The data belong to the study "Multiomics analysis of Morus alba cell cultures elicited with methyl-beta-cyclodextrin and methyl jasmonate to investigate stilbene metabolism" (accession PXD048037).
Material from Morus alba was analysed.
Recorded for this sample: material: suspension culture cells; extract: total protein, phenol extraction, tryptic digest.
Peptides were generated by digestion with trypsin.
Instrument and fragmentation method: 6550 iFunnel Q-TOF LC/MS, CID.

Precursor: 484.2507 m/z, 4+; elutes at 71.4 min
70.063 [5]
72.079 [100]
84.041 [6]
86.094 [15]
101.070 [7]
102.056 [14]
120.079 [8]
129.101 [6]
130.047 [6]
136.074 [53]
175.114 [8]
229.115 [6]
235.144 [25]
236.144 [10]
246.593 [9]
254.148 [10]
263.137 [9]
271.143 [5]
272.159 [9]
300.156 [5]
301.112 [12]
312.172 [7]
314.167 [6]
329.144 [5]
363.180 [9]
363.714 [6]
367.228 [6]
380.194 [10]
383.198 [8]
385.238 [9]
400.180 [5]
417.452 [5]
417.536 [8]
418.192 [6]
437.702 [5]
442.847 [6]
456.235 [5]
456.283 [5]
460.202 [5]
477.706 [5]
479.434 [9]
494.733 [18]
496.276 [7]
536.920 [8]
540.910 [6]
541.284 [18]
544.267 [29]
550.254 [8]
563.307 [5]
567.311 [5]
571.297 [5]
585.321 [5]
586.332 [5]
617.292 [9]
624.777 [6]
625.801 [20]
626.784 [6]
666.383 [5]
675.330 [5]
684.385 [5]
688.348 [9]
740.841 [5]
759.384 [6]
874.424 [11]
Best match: LASLAEVYVNDAFGTAHR
Confidence in the match: 98%
Alternative assignments: none in contention
Modified residues: none
Elemental formula: C86H132N24O27
Theoretical neutral mass: 1932.9694 Da
Precursor mass error: +2.2 ppm
Matched intensity: 74%
Measured neutral mass: 1932.974 Da
Residues the ladder does not order: L1-S3, G14-A16, H17-R18
Assignments:
72.08 V immonium
86.09 L/I immonium
102.06 E immonium
120.08 F immonium
136.07 Y immonium
229.12 int(EV)
235.14 int(VY-CO)
254.15 b3-H2O
263.14 int(VY)
271.14 y5++
272.16 b3
300.16 int(AEV)
301.11 int(NDA)
312.17 y2
314.17 int(LAE)
329.14 int(VND)
363.18 y10+++
367.23 b4-H2O
380.19 y7++
385.24 b4
400.18 int(VNDA)
417.54 y11+++
437.70 y8++
456.28 b5
494.73 y9++
541.28 y5
544.27 y10++
567.31 b6-H2O
585.32 b6
617.29 y11-NH3++
625.80 y11++
666.38 b7-H2O
675.33 y12++
684.39 b7
688.35 y6
759.38 y7
874.42 y8